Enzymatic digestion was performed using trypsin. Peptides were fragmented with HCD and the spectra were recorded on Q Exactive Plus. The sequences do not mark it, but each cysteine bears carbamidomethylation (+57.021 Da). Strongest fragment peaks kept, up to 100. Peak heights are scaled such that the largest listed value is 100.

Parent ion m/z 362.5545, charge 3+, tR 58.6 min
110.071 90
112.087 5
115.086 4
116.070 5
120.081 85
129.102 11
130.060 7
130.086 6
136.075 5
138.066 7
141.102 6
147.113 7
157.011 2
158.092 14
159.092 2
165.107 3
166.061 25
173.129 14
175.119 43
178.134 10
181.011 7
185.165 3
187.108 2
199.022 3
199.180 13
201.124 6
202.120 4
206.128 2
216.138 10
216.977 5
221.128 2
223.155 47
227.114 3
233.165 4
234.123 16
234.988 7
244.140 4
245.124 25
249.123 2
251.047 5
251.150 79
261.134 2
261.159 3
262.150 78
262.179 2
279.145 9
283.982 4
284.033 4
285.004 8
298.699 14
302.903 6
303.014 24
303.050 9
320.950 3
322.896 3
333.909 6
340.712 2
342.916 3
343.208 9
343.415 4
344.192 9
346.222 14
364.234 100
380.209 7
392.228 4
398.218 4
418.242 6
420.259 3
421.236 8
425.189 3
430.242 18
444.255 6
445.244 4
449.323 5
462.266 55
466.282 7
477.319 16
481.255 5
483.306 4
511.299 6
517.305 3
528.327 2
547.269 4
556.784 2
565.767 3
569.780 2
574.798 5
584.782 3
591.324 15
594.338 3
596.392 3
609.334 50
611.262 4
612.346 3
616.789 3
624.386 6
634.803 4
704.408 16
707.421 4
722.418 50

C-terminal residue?
R, arginine.

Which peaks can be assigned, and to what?
y1 at 175.119, y2 at 262.150, y4 at 462.266, y5 at 609.334, y6 at 722.418, y7++ at 430.242, b3 at 364.234, b4 at 477.319, b5 at 624.386, y1-NH3 at 158.092, y2-H2O at 244.140, y2-NH3 at 245.124, y3-H2O at 343.208, y3-NH3 at 344.192, y4-H2O at 444.255, y4-NH3 at 445.244, y5-H2O at 591.324, y6-H2O at 704.408, y7-H2O++ at 421.236, b3-H2O at 346.222, b6-H2O at 707.421, a2 at 199.180, a4 at 449.323, a5 at 596.392, int. TV-CO at 173.129, int. VS at 187.108, int. TV at 201.124, int. FT-CO at 221.128, int. IH-CO at 223.155, int. IF-CO at 233.165, int. FT at 249.123, int. IH at 251.150, int. IF at 261.159, int. HIF at 398.218, int. IHIF at 511.299, H immonium at 110.071, R-NH3 immonium at 112.087, F immonium at 120.081

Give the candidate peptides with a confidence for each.
LIHIFTVSR, 0.99

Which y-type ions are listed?
y1, y2, y4, y5, y6 and y7.